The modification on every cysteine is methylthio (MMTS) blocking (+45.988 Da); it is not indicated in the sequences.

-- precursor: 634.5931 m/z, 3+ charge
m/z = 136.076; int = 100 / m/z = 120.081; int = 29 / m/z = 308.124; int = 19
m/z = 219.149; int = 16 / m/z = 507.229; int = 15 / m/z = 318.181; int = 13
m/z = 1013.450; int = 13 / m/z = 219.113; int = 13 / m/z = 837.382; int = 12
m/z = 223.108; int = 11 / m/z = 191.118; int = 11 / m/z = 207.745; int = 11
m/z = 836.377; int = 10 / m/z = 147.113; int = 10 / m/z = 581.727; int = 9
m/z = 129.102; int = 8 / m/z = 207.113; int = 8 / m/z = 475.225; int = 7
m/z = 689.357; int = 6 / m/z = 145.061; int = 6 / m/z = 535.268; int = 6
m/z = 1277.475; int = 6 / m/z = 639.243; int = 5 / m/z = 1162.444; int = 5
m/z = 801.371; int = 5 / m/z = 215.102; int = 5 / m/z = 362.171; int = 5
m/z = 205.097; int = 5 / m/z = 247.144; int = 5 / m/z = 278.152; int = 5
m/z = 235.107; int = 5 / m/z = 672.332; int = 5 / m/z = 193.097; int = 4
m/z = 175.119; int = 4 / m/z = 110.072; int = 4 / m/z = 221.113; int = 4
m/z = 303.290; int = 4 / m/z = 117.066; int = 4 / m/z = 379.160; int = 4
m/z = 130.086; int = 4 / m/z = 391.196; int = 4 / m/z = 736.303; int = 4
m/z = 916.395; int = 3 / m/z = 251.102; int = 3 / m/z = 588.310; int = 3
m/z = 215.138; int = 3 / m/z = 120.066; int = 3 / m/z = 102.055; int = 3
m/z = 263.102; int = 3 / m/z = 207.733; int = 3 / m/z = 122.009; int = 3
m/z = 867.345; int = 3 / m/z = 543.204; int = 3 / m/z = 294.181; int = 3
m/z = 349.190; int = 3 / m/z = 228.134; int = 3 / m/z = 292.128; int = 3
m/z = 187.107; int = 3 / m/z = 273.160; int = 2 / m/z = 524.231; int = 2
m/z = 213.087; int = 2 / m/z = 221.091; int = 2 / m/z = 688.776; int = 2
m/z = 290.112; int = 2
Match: SGYAFVDCPDEHWAMK (very strong, 99%)
Theoretical neutral mass: 1900.7583 Da | Measured neutral mass: 1900.757 Da | Residues whose order the peaks leave open: S1-G2
Identified fragments: 102.06 immonium E | 110.07 immonium H | 117.07 a2 | 120.08 immonium F | 129.10 y1-H2O | 130.09 y1-NH3 | 136.08 immonium Y | 145.06 b2 | 147.11 y1 | 187.11 VD-CO internal | 191.12 AF-CO internal | 193.10 GY-CO internal | 207.11 YA-CO internal | 213.09 PD internal | 215.10 VD internal | 219.11 AF internal | 219.15 FV-CO internal | 221.09 GY internal | 235.11 YA internal | 247.14 FV internal | 278.15 y2 | 290.11 b3-H2O | 292.13 GYA internal | 308.12 b3 | 318.18 AFV internal | 349.19 y3 | 362.17 FVD internal | 379.16 b4 | 507.23 y8^2+ | 535.27 y4 | 581.73 y9^2+ | 639.24 y10^2+ | 672.33 y5 | 688.78 y11^2+ | 736.30 PDEHWA internal | 801.37 y6 | 916.40 y7 | 1013.45 y8 | 1162.44 y9 | 1277.48 y10

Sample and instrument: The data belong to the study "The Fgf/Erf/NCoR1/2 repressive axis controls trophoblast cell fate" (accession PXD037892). Origin (species): Mus musculus. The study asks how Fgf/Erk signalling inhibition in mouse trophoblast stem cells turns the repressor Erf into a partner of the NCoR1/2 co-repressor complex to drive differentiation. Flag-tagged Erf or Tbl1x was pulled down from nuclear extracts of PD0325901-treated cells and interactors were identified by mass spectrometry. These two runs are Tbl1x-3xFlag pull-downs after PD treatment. Sample details: strain: TSGFP trophoblast stem cell line; material: trophoblast stem cells; genotype: Tbl1x-3xFlag overexpression; treatment: PD0325901; dose: 3 µM; extract: anti-FLAG co-immunoprecipitation of nuclear extract, on-bead digest; method: Q Exactive HF. Digestion protease: trypsin. The fragmentation method was HCD.